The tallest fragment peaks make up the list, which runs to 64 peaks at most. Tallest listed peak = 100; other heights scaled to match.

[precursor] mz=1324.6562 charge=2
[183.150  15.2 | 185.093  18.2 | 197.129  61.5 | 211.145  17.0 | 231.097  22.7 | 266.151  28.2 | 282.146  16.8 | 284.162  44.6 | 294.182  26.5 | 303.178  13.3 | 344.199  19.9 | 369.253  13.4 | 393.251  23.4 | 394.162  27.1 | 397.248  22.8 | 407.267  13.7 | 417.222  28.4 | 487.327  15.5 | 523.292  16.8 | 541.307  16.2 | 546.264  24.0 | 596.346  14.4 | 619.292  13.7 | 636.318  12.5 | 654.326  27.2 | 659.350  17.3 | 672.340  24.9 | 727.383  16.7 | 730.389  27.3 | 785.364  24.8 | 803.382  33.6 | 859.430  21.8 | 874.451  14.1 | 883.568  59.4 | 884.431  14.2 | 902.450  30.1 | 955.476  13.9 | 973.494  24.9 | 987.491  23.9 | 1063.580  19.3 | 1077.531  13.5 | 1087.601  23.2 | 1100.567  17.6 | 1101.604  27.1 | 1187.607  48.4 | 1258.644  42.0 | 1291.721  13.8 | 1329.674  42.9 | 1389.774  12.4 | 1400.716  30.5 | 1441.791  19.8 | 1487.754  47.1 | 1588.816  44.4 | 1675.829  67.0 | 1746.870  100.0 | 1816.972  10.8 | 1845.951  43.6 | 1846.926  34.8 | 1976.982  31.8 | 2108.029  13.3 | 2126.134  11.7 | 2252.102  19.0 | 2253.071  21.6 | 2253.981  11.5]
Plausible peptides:
- PSVLGSMMVASTSAAASLQEALENAGR [98%]
Formula: C109H186N32O40S2
Monoisotopic mass: 2647.2946 Da
Error: +1.2 ppm
Explained intensity: 63%
Cleavages seen: 22 of 26
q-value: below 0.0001
Protein: Nuclear pore complex protein Nup155 (Nup155, Q99P88)
Location: 2-28
Protein's organism: Mus musculus
Ions assigned: 303.178 -> y3, 417.222 -> y4, 546.264 -> y5, 659.350 -> y6, 730.389 -> y7, 859.430 -> y8, 987.491 -> y9, 1100.567 -> y10, 1187.607 -> y11, 1258.644 -> y12, 1329.674 -> y13, 1400.716 -> y14, 1487.754 -> y15, 1588.816 -> y16, 1675.829 -> y17, 1746.870 -> y18, 1845.951 -> y19, 1976.982 -> y20, 2108.029 -> y21, 185.093 -> b2, 284.162 -> b3, 397.248 -> b4, 541.307 -> b6, 672.340 -> b7, 803.382 -> b8, 902.450 -> b9, 973.494 -> b10, 266.151 -> b3-H2O, 523.292 -> b6-H2O, 654.326 -> b7-H2O, 785.364 -> b8-H2O, 884.431 -> b9-H2O, 955.476 -> b10-H2O, 369.253 -> a4, 874.451 -> a9

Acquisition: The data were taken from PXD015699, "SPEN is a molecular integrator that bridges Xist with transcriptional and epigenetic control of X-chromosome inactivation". Sample origin: Mus musculus. The study asks how the Xist-binding protein SPEN mediates gene silencing during X-chromosome loss of activity in mouse embryos and embryonic stem cells. Proteomics after GFP-trap pull-down from nuclear extracts was used to identify protein partners of SPEN's SPOC domain. Conditions of this sample: material: nuclear extract; extract: GFP-trap immunoprecipitate. The enzyme used for digestion was trypsin. Spectra from Q Exactive HF-X, fragmentation method HCD.